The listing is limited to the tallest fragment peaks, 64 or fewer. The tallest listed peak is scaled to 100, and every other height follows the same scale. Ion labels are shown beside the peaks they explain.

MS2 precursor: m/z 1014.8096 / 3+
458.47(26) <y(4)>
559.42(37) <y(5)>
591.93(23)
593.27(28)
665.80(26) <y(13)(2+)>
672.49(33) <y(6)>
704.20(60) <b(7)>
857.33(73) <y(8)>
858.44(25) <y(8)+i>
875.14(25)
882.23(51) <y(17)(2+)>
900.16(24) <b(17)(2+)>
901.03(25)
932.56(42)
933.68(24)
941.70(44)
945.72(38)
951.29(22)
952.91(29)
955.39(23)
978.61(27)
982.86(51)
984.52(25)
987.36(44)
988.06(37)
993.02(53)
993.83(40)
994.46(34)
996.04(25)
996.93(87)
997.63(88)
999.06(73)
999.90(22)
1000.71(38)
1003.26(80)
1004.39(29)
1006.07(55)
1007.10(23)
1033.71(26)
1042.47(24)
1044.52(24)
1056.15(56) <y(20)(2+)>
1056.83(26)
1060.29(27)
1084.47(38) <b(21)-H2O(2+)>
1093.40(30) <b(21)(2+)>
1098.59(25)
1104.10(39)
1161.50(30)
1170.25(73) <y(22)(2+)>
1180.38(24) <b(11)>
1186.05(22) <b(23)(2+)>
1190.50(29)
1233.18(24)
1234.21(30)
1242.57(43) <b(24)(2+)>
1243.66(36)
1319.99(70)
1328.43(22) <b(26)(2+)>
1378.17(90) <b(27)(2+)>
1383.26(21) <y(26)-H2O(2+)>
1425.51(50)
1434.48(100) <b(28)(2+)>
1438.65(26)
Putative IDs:
* GDSSEEVDLTM[Oxidation]VYQAASN[Deamidated]GDVNALTAVIR, 85%
Formula: C126H204N34O51S
Calculated mass: 3041.4135 Da
Explained intensity: 35%
Bonds covered: 13 of 28
Protein match: Ankyrin repeat domain-containing protein 55 (ANKRD55, Q3KP44)
Neutral mass: 3041.407 Da
Stretches of unproven order: G1-V7, D8-L9, T10-M11, Y13-A16, N18-V21, N22-A23

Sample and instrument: The sample was obtained from Homo sapiens. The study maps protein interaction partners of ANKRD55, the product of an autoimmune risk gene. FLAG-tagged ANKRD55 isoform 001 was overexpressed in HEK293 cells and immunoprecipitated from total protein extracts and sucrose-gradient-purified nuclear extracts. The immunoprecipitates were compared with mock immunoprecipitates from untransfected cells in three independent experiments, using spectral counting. Recorded for this sample: strain: HEK293; material: cells; genotype: overexpression of FLAG-ANKRD55 isoform 001; extract: total protein extract, FLAG immunoprecipitate; method: nanoLC-MS/MS, LTQ Orbitrap XL, DDA CID. Protein cleavage by trypsin. Tandem mass spectra were obtained by CID. The fragment scans are low resolution (about ±0.5 m/z).